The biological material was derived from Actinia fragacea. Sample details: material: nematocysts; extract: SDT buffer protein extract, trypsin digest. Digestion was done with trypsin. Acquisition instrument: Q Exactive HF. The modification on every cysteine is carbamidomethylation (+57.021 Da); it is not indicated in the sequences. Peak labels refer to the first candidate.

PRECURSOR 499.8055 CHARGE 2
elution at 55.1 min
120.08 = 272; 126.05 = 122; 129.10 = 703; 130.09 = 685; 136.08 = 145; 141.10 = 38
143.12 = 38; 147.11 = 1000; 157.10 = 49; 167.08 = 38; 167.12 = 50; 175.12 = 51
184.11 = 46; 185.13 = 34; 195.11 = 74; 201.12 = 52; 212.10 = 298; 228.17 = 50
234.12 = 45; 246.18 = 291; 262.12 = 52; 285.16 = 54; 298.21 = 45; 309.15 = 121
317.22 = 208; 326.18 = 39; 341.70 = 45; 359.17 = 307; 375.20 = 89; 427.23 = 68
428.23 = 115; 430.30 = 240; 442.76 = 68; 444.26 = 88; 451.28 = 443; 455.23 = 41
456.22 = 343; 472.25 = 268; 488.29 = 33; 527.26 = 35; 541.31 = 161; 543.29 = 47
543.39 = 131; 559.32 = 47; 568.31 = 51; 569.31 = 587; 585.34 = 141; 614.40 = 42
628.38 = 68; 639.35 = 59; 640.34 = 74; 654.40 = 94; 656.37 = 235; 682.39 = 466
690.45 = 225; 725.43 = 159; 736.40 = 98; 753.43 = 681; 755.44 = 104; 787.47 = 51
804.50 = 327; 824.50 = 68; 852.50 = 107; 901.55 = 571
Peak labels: y1 +K 147.11, y2 +V 246.18, y3 +A 317.22, y4 +L 430.30, y5 +I 543.39, y6 +F 690.45, y7 +N 804.50, y8 +P 901.55, y8^2 451.28, b2 +PP 195.11, b3 +N 309.15, b4 +F 456.22, b5 +I 569.31, b6 +L 682.39, b7 +A 753.43, b8 +V 852.50, y1-18 129.10, y1-17 130.09, y2-18 228.17, y7-17 787.47, y8-17^2 442.76, b7-17 736.40, a2 167.12, a4 428.23, a5 541.31, a6 654.40, a7 725.43, a8 824.50, int(PN-28) 184.11, int(LA) 185.13, int(PN) 212.10, int(NF-28) 234.12, int(NF) 262.12, int(ILA) 298.21, int(PNF) 359.17, int(NFI) 375.20, int(PNFI) 472.25, int(NFIL) 488.29, int(PNFIL) 585.34, int(PNFILA) 656.37, imm F 120.08
Likeliest peptide: PPNFILAVK
Match confidence: firm, 99%
PTMs: none; Formula: C49H79N11O11; Calculated mass: 997.5961 Da; Share of listed intensity explained: 88%; Bond coverage: 8 of 8; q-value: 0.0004; Precursor neutral mass: 997.596 Da; Stretches of unproven order: none